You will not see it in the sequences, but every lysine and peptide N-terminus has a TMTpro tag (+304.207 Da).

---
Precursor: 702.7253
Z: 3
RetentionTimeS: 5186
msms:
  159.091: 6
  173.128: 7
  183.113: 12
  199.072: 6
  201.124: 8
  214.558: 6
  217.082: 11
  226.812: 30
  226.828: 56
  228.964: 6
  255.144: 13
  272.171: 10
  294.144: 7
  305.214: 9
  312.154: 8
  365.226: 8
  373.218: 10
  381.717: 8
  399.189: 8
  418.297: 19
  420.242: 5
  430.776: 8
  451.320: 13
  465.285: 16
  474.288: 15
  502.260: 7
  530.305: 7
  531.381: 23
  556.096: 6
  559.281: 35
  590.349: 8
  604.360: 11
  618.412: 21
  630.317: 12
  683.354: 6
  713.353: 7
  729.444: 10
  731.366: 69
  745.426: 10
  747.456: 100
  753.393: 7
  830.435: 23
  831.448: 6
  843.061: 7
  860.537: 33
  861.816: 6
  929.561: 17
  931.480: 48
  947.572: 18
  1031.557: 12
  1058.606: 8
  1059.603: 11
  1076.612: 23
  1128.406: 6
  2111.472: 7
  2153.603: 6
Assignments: y2 +PR 272.171 | y3 +T 373.218 | y4 +E 502.260 | y5 +G 559.281 | y6 +A 630.317 | y7 +T 731.366 | y8 +V 830.435 | y9 +T 931.480 | b1 +I 418.297 | b2 +L 531.381 | b3 +S 618.412 | b4 +E 747.456 | b5 +I 860.537 | b6 +S 947.572 | b7 +E 1076.612 | y2-NH3 255.144 | y7-H2O 713.353 | b4-H2O 729.444 | b6-H2O 929.561 | b7-H2O 1058.606 | int LS-CO 173.128 | int LS-H2O 183.113 | int SE-H2O 199.072 | int LS 201.124 | int SE 217.082 | intact tag 305.214
Putative peptide: ILSEISEVTVTAGETPR
Certainty: 99%
PTMs: only the fixed ones | Precursor mass error: +0.0 ppm | Matched intensity: 64% | Bonds covered: 15 of 16 | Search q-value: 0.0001 | Protein match: cysteine desulfurase (sufS, Q6MLR8) | Protein positions: 286-302 | Protein's organism: Bdellovibrio bacteriovorus | Order not shown by the fragments: P16-R17

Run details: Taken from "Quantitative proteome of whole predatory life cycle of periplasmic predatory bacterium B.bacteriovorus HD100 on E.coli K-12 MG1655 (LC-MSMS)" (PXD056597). This one is from Bdellovibrio bacteriovorus HD100. Conditions of this sample: strain: HD100 and K-12 MG1655; material: cell pellet; genotype: wild type; medium: Ca/HEPES buffer. Proteins were digested with trypsin. Source instrument: Orbitrap Fusion Lumos.